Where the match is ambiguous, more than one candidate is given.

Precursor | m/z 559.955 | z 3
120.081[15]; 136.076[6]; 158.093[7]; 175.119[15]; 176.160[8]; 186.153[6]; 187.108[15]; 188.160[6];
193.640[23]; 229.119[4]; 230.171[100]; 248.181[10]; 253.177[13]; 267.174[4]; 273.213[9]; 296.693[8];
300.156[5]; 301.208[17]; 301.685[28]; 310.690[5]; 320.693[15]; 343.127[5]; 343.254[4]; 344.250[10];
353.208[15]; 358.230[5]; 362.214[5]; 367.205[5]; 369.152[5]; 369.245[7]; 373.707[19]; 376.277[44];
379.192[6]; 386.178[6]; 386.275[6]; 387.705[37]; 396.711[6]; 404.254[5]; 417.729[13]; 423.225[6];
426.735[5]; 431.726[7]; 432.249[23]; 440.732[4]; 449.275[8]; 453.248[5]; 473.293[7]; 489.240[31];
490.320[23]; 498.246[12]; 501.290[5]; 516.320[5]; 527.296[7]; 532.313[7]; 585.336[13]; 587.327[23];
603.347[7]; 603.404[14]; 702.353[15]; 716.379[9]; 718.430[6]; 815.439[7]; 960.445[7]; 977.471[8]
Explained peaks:
376.277  y1
490.320  y2
603.404  y3
718.430  y4
386.275  b1
193.640  b1^2
267.174  b2^2
473.293  y2-NH3
301.685  b3-H3PO4^2
367.205  b4-H3PO4^2
431.726  b5-H3PO4^2
977.471  b6-H3PO4
489.240  b6-H3PO4^2
527.296  parent-H3PO4^3
120.081  imm(F)
230.171  intact tag
ID: (+229.16)-RFS(+79.97)MEDLNK(+229.16)
Chance of being right: 99%
Intensity explained: 42%; Backbone bonds with an ion: 6 of 8; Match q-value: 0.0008; Taxon: Mus musculus; Residues whose order the peaks leave open: S3-E5

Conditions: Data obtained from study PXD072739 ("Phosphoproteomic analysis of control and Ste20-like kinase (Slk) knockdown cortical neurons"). Source organism: Mus musculus. Experimental condition: material: cultured cortical neurons; time: 14-15 days in vitro; medium: Basal Medium Eagle with B-27, FBS, glucose, L-glutamine; extract: phosphopeptide enrichment; mixed conditions: control vector (channels 126-128C) and Slk knockdown shRNA (channels 129N-131). The peptides result from digestion with trypsin. Setup: Q Exactive, HCD.